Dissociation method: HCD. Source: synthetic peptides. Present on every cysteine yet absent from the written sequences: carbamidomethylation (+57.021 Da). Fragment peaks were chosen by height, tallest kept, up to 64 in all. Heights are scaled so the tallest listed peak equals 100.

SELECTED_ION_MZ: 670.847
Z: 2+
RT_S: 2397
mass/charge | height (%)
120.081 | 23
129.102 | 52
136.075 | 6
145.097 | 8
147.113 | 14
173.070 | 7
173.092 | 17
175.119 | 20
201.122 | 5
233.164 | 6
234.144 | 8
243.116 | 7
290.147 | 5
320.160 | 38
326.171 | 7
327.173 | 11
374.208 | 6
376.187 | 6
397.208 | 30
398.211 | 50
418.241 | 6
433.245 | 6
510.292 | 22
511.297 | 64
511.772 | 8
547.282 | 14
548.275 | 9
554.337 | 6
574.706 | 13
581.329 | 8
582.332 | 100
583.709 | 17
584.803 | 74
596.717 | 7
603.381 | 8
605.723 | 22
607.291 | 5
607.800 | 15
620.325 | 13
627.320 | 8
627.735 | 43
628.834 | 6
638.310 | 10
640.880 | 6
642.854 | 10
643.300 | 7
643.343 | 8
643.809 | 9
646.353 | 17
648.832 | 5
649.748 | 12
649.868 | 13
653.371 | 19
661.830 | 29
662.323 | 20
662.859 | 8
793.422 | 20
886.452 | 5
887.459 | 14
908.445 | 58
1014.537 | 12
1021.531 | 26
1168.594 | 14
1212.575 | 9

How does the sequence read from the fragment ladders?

Precursor neutral mass is 1339.679 Da (m/z 670.847, charge state 2+).

Beginning at water plus a proton (19.018), read the y ions from the C-terminus:
y1 175.119: +156.101 = R
y2 290.147: +115.028 = D
y3 418.241: +128.094 = K
y4 547.282: +129.041 = E
y5 646.353: +99.071 = V
y6 793.422: +147.069 = F
y7 908.445: +115.023 = D
y8 1021.531: +113.086 = L/I
y9 1168.594: +147.063 = F
Gap between the last y ion and the whole peptide (MH+): 172.09 = a gap (could be A + T, in either order)

Here is the b series, read from the N-terminus and starting from a proton (1.007):
b2 173.092: +172.085 = a gap (could be A + T, in either order)
b3 320.160: +147.068 = F
b4 433.245: +113.085 = L/I
b5 548.275: +115.030 = D

Partial sequence: [172.085 Da]FLDFVEKDR. I and L are not distinguished.

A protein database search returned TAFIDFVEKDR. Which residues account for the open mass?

172.085: TA, 172.085 by calculation
Total: 1339.677 Da calculated, 1339.679 Da from the precursor.

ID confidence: 99%
Peak labels: 175.12: y1 +R, 290.15: y2 +D, 418.24: y3 +K, 547.28: y4 +E, 646.35: y5 +V, 793.42: y6 +F, 908.45: y7 +D, 1021.53: y8 +I, 1168.59: y9 +F, 584.80: y9^2+, 620.33: y10^2+ +A, 173.09: b2 +TA, 320.16: b3 +F, 433.25: b4 +I, 548.28: b5 +D, 145.10: a2, 376.19: FID internal, 120.08: imm. F